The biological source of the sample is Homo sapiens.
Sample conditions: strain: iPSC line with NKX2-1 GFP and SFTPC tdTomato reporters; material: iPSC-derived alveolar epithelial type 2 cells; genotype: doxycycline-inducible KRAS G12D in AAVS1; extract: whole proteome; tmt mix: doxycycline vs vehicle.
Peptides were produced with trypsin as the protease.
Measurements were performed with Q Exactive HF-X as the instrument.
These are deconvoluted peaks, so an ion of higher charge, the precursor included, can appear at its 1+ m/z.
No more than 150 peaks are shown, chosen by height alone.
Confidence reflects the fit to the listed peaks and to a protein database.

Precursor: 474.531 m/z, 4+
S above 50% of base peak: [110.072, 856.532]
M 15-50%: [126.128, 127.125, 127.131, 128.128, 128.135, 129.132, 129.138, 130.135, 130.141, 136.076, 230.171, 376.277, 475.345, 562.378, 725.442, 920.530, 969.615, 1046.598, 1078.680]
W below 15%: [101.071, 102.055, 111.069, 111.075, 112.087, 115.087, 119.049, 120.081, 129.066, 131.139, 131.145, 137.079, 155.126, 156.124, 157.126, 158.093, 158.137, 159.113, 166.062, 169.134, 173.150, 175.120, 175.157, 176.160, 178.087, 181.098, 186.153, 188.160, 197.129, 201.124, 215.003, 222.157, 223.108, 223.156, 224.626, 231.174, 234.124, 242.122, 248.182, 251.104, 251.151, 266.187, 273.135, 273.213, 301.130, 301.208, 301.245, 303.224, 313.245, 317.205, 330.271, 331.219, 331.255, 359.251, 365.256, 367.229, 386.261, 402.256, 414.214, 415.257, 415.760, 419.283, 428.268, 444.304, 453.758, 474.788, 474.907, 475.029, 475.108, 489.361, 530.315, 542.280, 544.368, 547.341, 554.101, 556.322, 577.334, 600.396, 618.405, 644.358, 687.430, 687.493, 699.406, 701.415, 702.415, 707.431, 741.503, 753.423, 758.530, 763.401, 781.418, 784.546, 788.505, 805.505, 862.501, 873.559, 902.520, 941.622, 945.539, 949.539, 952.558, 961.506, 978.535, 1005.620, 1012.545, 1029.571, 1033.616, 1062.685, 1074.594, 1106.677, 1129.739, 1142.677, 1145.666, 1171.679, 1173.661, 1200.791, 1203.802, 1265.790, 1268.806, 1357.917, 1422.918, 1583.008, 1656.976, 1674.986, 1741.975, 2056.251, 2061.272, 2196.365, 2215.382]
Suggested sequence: [+229.1629]-AM[+15.9949]K[+229.1629]DIHYSVK[+229.1629]
Estimated probability: 99%
Modified residues: a TMT 6/10/11-plex tag on the N-terminus, oxidation on M2, a TMT 6/10/11-plex tag on K3 and a TMT 6/10/11-plex tag on K10
Elemental formula: C77[13C]12H146N17[15N]3O22S
Calculated mass: 1894.0955 Da
Cleavages seen: 7 of 9
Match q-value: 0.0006
Neutral mass: 1894.095 Da
Order taken from the database: M2-K3, S8-V9
Ions assigned: 110.072 -> imm H; 111.075 -> imm H 13C; 126.128 -> tag reporter; 127.125 -> tag reporter; 127.131 -> tag reporter; 128.128 -> tag reporter; 128.135 -> tag reporter; 129.132 -> tag reporter; 129.138 -> tag reporter; 130.135 -> tag reporter; 130.141 -> tag reporter; 131.139 -> tag reporter; 131.145 -> tag reporter; 136.076 -> imm Y; 137.079 -> imm Y 13C; 230.171 -> cleaved tag; 231.174 -> cleaved tag 13C; 273.213 -> a1; 301.208 -> b1; 359.251 -> y1-NH3; 376.277 -> y1; 414.214 -> internal-IHY; 544.368 -> y3-H2O; 562.378 -> y3; 707.431 -> y4-H2O; 725.442 -> y4; 741.503 -> b3-CH4SO; 805.505 -> b3; 856.532 -> b4-CH4SO; 862.501 -> y5; 902.520 -> b4-H2O; 920.530 -> b4; 969.615 -> b5-CH4SO; 1005.620 -> a5; 1033.616 -> b5; 1106.677 -> b6-CH4SO